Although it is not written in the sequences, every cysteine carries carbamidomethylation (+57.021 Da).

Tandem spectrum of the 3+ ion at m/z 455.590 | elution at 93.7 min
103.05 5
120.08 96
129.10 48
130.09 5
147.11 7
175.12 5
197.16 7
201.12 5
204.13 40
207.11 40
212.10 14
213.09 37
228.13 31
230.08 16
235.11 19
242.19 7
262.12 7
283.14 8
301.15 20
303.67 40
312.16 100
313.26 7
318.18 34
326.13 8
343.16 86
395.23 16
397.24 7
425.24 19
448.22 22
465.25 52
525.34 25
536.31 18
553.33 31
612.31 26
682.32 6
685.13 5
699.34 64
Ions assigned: y1 at 147.11, y2 at 204.13, y3 at 318.18, y4 at 465.25, y5 at 612.31, y6 at 699.34, b2 at 242.19, b5 at 553.33, y1-H2O at 129.10, y1-NH3 at 130.09, y3-NH3 at 301.15, y4-NH3 at 448.22, y6-NH3 at 682.32, b5-NH3 at 536.31, a5 at 525.34, int LS at 201.12, int SF-CO at 207.11, int PD at 213.09, int SF at 235.11, int FN at 262.12, int PDV at 312.16, int LPDV at 425.24, F immonium at 120.08
Candidate: KLPDVLSFFNGK [0.99]
Explained intensity: 74%
Cleavages seen: 8 of 11
Organism: Streptococcus mutans
Residues whose order the peaks leave open: K1-L2, P3-V5

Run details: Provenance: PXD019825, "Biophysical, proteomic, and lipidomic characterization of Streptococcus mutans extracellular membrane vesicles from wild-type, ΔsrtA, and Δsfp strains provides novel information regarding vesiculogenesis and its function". organism=Streptococcus mutans serotype C. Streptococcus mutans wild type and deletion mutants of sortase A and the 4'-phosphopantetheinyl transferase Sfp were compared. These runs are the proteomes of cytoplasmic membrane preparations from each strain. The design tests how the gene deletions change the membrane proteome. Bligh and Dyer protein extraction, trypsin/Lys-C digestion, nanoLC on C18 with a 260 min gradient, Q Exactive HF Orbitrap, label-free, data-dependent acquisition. Conditions of this sample: material: cytoplasmic membrane; medium: Terleckyj defined medium; genotype: wild type. The peptides result from digestion with trypsin. For these measurements the instrument was Q Exactive HF.